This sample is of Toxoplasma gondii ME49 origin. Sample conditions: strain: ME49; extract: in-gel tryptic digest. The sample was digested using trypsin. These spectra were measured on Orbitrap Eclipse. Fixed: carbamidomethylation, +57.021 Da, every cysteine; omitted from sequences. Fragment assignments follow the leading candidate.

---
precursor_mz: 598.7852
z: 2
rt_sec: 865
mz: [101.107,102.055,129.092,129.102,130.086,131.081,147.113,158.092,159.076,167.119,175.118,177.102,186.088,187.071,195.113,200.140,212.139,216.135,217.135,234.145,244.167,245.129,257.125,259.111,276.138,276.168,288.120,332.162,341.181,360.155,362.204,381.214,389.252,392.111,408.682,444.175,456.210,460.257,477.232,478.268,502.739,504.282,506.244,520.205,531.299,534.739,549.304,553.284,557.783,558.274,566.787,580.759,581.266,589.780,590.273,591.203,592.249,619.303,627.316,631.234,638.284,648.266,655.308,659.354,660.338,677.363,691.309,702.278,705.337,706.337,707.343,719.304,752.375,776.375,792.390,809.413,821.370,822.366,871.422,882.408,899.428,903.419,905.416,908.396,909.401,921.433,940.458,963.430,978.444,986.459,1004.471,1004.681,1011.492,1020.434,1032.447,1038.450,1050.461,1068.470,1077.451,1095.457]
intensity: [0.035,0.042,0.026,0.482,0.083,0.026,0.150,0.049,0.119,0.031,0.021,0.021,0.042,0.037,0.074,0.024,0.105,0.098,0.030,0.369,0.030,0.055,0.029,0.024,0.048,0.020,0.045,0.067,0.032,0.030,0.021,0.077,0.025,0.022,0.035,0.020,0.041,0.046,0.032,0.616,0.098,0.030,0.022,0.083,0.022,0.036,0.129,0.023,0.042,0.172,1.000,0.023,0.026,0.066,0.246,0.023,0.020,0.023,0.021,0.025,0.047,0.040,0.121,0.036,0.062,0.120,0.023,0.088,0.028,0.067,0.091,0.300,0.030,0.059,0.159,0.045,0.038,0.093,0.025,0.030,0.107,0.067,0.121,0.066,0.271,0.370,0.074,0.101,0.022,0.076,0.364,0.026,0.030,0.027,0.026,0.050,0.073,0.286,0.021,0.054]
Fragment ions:
| m/z | ion |
|---|---|
| 147.113 | y1 |
| 234.145 | y2 |
| 381.214 | y3 |
| 478.268 | y4 |
| 549.304 | y5 |
| 677.363 | y6 |
| 792.390 | y7 |
| 921.433 | y8 |
| 1068.470 | y9 |
| 534.739 | y9^2+ |
| 276.138 | b2 |
| 520.205 | b4 |
| 648.266 | b5 |
| 719.304 | b6 |
| 360.155 | b6^2+ |
| 408.682 | b7^2+ |
| 963.430 | b8 |
| 1050.461 | b9 |
| 129.102 | y1-18 |
| 130.086 | y1-17 |
| 216.135 | y2-18 |
| 460.257 | y4-18 |
| 531.299 | y5-18 |
| 659.354 | y6-18 |
| 660.338 | y6-17 |
| 903.419 | y8-18 |
| 1004.471 | y9-64 |
| 502.739 | y9-64^2+ |
| 212.139 | b2-64 |
| 259.111 | b2-17 |
| 341.181 | b3-64 |
| 456.210 | b4-64 |
| 631.234 | b5-17 |
| 655.308 | b6-64 |
| 702.278 | b6-17 |
| 899.428 | b8-64 |
| 986.459 | b9-64 |
| 1032.447 | b9-18 |
| 101.107 | a1 |
| 691.309 | a6 |
| 566.787 | precursor-64^2+ |
| 589.780 | precursor-18^2+ |
| 590.273 | precursor-17^2+ |
| 217.135 | PF-28 internal |
| 245.129 | PF internal |
| 332.162 | PFS internal |
| 392.111 | M[Oxidation]ED internal |
| 444.175 | EDQA internal |
| 102.055 | imm(E) |
Possible identities:
1) KM[Oxidation]EDQAPFSK	very high
Theoretical neutral mass: 1195.5543 Da
Precursor error: +1.3 ppm
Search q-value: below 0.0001
Protein match: Myosin F (TGME49_278870, A0A125YRU2)
Organism: Toxoplasma gondii
Probable co-eluting peptide: TGESDSDDLTR/2 at m/z 598.26, with b2 159.076, y1 175.118, y2 276.168, b3 288.120, y3 389.252, y4 504.282, y5 619.303, y6 706.337, y7 821.370, y8 908.396